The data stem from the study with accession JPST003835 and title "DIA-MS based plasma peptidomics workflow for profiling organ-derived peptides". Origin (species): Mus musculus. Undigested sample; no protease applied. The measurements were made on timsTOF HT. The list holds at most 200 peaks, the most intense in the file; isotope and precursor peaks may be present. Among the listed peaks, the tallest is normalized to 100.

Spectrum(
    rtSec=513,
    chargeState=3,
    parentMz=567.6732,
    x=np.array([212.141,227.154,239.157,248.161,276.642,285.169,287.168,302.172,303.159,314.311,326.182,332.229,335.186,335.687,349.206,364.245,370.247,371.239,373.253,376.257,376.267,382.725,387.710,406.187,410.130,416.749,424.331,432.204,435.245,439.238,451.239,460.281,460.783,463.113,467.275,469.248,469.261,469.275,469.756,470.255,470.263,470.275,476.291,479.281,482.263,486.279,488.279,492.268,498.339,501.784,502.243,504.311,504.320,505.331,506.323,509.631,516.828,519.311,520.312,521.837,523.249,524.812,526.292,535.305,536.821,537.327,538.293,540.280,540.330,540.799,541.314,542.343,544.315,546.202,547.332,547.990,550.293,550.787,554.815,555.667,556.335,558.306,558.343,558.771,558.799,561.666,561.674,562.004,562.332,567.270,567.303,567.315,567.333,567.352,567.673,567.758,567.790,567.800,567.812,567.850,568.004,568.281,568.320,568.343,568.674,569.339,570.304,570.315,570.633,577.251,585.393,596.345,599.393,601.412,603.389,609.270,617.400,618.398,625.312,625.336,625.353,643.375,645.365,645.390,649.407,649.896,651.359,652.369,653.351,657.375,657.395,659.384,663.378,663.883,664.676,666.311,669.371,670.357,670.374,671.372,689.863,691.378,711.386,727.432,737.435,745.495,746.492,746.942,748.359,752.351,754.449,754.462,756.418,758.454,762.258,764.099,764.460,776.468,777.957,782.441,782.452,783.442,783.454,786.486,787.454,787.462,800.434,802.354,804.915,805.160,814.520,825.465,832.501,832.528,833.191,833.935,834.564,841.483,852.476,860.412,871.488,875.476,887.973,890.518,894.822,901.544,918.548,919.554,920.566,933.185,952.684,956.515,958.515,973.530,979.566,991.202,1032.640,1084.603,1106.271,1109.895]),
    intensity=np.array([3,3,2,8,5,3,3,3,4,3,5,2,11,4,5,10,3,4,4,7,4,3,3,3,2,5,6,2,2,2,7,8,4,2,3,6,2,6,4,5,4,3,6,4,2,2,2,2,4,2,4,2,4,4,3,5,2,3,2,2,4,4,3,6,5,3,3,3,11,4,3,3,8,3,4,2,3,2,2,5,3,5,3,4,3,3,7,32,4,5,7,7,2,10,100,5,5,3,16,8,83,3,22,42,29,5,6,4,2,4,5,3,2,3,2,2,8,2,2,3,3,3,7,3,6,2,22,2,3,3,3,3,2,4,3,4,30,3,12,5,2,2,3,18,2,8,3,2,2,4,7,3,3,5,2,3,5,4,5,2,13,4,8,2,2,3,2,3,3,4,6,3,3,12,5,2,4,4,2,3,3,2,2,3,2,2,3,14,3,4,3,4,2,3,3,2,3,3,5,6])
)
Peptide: RQPSVTISSKIQKTK
Posterior probability: 0.99
Modified residues: none; Chemical formula: C73H133N23O23; Monoisotopic mass: 1699.9945 Da; Bonds covered: 11 of 14; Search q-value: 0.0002; Species: Mus musculus; Measured neutral mass: 1699.998 Da
Ions assigned: y2 at 248.161, b2 at 285.169, internal TIS at 302.172, b6-H2O²⁺ at 326.182, b6²⁺ at 335.186, b6²⁺+i at 335.687, y6-H2O²⁺ at 364.245, internal KIQ at 370.247, y6²⁺ at 373.253, y3 at 376.257, b7-H2O²⁺ at 382.725, b8²⁺ at 435.245, b4-H2O at 451.239, y8²⁺ at 460.281, y8²⁺+i at 460.783, b4 at 469.248, b9-H2O²⁺ at 469.756, internal KIQK at 498.339, y4 at 504.320, y9²⁺ at 516.828, y10-H2O²⁺ at 558.343, precursor-H2O³⁺ at 561.674, precursor-NH3³⁺ at 562.004, precursor³⁺ at 567.673, y5-H2O at 599.393, y5 at 617.400, y5+i at 618.398, b6-H2O at 651.359, b12²⁺ at 663.378, b12²⁺+i at 663.883, b6 at 669.371, b6+i at 670.374, b6+2i at 671.372, b13²⁺ at 727.432, y6 at 745.495, y6+i at 746.492, a7 at 754.462, b14²⁺ at 777.957, b7 at 782.452, b7+i at 783.454, y7-H2O at 814.520, y7 at 832.528, b8-NH3 at 852.476, y8-H2O at 901.544, y8 at 919.554, y8+i at 920.566, b9 at 956.515, y9 at 1032.640, b10 at 1084.603